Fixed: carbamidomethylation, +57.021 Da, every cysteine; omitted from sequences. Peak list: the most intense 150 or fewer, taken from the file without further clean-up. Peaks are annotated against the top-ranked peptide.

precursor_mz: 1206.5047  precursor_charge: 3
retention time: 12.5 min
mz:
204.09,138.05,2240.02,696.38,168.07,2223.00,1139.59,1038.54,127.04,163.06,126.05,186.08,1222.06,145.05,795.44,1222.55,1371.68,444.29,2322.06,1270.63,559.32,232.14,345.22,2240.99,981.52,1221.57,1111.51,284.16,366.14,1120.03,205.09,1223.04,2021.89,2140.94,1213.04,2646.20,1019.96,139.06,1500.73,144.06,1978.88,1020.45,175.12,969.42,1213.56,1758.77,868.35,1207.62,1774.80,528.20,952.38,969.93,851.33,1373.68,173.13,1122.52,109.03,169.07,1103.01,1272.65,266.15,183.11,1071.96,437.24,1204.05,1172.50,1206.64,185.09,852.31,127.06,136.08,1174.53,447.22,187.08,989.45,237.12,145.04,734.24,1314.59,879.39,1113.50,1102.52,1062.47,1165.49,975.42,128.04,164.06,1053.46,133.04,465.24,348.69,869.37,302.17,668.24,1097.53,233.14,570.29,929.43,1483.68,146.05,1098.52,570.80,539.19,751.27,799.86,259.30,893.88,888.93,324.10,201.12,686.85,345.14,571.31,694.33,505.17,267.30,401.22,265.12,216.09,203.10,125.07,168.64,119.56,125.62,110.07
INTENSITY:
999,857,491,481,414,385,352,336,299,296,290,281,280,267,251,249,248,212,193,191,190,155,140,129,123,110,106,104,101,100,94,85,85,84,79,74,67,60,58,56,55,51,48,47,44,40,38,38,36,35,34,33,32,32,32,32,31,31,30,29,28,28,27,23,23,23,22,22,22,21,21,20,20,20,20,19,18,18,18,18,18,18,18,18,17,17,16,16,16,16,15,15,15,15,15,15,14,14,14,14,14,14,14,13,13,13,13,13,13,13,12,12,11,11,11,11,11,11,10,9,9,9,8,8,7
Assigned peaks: no ion series assigned
Candidate peptides: no confident match
Precursor neutral mass: 3616.492 Da

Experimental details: The study provides deep proteomes of cell line models used in SARS-CoV-2 research (Calu-3, Caco-2, ACE2-transfected A549, Vero E6) and follows proteome changes upon SARS-CoV-2 infection of Vero E6 cells. It also builds spectral libraries for DIA and PRM assays of viral proteins. Sample conditions: material: cells. Digested with trypsin. What were the spectra measured on? Orbitrap Fusion Lumos.